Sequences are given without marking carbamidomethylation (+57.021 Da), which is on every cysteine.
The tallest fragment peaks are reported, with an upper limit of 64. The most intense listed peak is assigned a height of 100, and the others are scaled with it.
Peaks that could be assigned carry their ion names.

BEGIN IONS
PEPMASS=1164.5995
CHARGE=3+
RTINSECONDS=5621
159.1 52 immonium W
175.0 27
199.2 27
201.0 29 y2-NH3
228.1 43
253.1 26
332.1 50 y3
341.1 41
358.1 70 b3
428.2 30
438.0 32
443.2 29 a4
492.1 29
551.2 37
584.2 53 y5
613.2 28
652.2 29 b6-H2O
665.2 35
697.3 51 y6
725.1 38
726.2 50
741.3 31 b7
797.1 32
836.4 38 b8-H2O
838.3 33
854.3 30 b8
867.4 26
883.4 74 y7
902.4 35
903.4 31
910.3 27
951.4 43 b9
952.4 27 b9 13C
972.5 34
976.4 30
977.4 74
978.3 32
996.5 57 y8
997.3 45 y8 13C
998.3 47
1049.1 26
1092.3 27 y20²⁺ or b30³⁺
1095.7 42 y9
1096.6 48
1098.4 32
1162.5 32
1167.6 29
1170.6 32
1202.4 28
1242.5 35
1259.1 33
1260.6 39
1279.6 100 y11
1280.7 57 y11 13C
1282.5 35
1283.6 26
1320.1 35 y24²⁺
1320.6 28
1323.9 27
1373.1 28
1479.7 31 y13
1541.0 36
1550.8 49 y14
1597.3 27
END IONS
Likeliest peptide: LEDIQAALPDKDANSSSWATVLAVLWLHDNAK
Estimated probability: 90%
Other contenders: -
Modifications: none; Calculated mass: 3490.7732 Da; Mass error: +1.0 ppm; Bonds covered: 13 of 31; Observed mass: 3490.777 Da; Order not shown by the fragments: L1-D3, I4-A7, D10-W18, T20-V21, L22-A23, H28-D29, N30-K32

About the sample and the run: Protease used: trypsin. Fragmentation method: HCD. Fragment tolerance: 0.5 m/z.